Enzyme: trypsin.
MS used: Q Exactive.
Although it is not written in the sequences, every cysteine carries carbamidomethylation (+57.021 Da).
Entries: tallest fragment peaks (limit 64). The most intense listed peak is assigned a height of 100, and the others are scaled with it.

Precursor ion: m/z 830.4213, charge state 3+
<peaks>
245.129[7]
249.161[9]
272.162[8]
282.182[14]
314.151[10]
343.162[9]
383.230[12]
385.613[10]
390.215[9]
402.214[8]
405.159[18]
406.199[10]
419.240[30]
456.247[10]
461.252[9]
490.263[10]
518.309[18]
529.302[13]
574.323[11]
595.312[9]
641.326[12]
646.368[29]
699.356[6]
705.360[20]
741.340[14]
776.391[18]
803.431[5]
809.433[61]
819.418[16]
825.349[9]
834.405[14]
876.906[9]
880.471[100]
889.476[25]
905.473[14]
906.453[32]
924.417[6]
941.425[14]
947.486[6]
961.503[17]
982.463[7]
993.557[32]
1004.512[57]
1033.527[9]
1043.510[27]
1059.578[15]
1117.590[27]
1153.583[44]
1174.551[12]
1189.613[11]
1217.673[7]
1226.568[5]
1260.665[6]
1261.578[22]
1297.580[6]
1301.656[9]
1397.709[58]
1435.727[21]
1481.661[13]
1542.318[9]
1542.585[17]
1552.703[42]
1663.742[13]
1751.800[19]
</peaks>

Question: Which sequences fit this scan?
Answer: IYELSQVAGMPFCIAYQVPFR
Posterior probability: 99%

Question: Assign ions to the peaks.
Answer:
y_7	880.47
y_6	809.43
y_11	1397.71
y_9	1153.58
y_8	993.56
y_3	419.24
y_5	646.37
PFC internal	405.16
y_4	518.31
b_9	961.50
b_3	406.20
a_2	249.16
y_18-H2O^2+	1033.53
y_3-NH3	402.21
y_11^2+	699.36

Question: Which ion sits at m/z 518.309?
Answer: The peak at m/z 518.309 is the ion y_4, which here means the last 4 residues (VPFR), charge 1+.

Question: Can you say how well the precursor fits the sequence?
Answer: Compared with the calculated m/z (830.4167), the error amounts to +5.5 ppm.